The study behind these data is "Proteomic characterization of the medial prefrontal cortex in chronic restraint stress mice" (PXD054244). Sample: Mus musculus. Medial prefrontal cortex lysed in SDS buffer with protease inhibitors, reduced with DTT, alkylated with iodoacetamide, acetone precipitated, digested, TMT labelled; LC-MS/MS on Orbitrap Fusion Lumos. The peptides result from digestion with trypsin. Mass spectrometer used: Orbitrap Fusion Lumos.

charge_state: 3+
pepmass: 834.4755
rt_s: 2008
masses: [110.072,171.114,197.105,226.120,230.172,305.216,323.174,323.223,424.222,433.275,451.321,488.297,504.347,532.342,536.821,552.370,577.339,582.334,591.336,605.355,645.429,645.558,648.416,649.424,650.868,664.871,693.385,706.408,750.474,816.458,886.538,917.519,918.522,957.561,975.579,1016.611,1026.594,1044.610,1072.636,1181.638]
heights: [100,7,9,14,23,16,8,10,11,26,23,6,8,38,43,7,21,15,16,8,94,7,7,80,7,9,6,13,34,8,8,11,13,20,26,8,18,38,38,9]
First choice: (tmtpro)-QVLPSGASHFTPPQTPTK(tmtpro) (0.99)
Mods: a TMTpro tag on the N-terminus and a TMTpro tag on K18; Elemental formula: C101[13C]14H183N25[15N]4O32; Monoisotopic mass: 2500.3935 Da; Share of listed intensity explained: 82%; Bond coverage: 14 of 17; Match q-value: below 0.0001; Observed mass: 2500.405 Da
Labelled peaks:
110.072 Imm-H
226.120 internal PQ
305.216 intact tag
323.174 internal PPQ
424.222 internal TPPQ
433.275 b1
451.321 y1
488.297 y6^2
504.347 a2
532.342 b2
536.821 y7^2
552.370 y2
582.334 b9-18^2
591.336 b9^2
645.429 b3
649.424 y3
664.871 b10^2
750.474 y4
886.538 b6
957.561 b7
975.579 y6
1016.611 a8
1026.594 b8-18
1044.610 b8
1072.636 y7